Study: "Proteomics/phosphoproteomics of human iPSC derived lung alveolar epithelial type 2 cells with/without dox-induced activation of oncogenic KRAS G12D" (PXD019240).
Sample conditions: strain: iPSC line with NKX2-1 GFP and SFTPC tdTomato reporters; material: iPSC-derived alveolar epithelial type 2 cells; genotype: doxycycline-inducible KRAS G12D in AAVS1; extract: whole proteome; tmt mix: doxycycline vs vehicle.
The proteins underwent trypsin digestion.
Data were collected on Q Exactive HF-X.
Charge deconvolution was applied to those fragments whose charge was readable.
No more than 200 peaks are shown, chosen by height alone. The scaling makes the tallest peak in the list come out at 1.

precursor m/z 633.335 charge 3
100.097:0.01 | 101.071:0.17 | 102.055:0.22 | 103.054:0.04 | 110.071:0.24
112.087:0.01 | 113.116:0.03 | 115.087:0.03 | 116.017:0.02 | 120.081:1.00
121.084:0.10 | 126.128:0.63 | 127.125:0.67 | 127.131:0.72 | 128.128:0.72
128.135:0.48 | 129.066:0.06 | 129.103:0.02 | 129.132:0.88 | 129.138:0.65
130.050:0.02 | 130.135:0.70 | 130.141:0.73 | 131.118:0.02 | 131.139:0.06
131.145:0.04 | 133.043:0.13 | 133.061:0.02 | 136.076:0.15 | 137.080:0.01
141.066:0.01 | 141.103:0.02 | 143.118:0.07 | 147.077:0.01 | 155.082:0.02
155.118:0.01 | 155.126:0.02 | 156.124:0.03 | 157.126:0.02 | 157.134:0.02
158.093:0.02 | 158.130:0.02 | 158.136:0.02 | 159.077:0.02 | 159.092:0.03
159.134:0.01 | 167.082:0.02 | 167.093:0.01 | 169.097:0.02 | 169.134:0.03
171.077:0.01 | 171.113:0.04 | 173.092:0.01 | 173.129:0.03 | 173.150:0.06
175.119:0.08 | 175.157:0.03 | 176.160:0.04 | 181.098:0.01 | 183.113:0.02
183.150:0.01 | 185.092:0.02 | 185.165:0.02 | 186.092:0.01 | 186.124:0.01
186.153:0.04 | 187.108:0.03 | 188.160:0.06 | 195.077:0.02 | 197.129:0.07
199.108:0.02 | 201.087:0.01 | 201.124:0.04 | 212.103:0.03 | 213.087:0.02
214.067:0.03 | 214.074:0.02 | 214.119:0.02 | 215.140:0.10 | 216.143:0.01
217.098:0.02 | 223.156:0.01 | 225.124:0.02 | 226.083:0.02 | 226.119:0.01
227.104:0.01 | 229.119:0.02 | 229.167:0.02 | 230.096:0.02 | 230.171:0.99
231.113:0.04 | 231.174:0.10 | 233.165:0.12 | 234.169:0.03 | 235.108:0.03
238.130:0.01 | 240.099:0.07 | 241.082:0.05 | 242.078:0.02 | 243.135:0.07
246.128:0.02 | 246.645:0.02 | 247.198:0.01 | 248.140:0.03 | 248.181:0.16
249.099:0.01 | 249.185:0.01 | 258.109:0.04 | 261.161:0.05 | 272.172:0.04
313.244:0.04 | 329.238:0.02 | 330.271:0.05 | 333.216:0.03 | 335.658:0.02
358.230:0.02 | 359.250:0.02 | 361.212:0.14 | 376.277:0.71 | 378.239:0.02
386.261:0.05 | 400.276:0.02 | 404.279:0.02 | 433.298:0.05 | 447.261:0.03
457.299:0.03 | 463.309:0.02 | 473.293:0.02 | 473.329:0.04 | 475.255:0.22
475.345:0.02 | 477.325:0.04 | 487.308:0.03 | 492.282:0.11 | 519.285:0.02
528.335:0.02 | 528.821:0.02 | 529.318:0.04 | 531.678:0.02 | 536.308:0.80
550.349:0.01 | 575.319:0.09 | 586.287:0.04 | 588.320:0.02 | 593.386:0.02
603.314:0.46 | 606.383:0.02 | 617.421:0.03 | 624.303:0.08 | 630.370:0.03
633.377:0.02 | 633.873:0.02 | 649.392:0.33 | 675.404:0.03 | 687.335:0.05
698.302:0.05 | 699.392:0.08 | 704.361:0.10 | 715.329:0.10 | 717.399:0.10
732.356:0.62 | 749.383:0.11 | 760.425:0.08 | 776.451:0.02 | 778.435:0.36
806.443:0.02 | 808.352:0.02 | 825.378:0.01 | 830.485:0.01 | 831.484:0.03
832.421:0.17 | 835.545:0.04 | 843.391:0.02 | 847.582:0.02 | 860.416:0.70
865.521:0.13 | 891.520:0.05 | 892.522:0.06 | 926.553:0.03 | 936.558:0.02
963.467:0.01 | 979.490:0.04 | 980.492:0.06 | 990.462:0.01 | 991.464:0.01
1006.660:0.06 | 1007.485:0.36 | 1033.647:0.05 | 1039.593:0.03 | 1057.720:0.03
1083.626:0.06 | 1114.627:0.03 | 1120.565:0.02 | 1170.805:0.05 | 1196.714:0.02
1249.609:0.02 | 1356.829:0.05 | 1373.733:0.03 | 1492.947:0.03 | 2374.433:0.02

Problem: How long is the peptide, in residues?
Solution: 11 residues in total.

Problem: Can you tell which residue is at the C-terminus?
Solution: K = lysine.

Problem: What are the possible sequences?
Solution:
  (+229.16)-MNQEQFIELC(+57.02)K(+229.16) 99%

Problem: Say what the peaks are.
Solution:
y1	376.277
y2	536.308
y3	649.392
y4	778.435
y5	891.520
b1	361.212
b2	475.255
b3	603.314
b4	732.356
b5	860.416
b6	1007.485
b7	1120.565
b8	1249.609
y1-NH3	359.250
y2-NH3	519.285
y4-H2O	760.425
b3-NH3	586.287
b4-NH3	715.329
b5-NH3	843.391
b6-NH3	990.462
a1	333.216
a2	447.261
a3	575.319
a4	704.361
a5	832.421
a6	979.490
internal IE-CO	215.140
internal IE-H2O	225.124
internal FI-CO	233.165
internal QE-H2O	240.099
internal IE	243.135
internal QE	258.109
internal FI	261.161
immonium Q	101.071
immonium E	102.055
immonium F	120.081
immonium C(cam)	133.043
whole tag	230.171
tag reporter	126.128
tag reporter	127.125
tag reporter	127.131
tag reporter	128.128
tag reporter	128.135
tag reporter	129.132
tag reporter	129.138
tag reporter	130.135
tag reporter	130.141
tag reporter	131.139
tag reporter	131.145
immonium F+i	121.084
internal IE-CO+i	216.143
whole tag+i	231.174
internal FI-CO+i	234.169
b6-NH3+i	991.464

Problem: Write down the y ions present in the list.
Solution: y1, y2, y3, y4 and y5.

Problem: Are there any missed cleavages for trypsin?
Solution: Zero missed sites.

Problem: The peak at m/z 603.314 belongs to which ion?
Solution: That peak, m/z 603.314, is b3: the first 3 residues (MNQ), charge 1+.

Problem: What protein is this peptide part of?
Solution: TBC1 domain family member 9B (TBC1D9B, Q66K14), residues 1022 to 1032.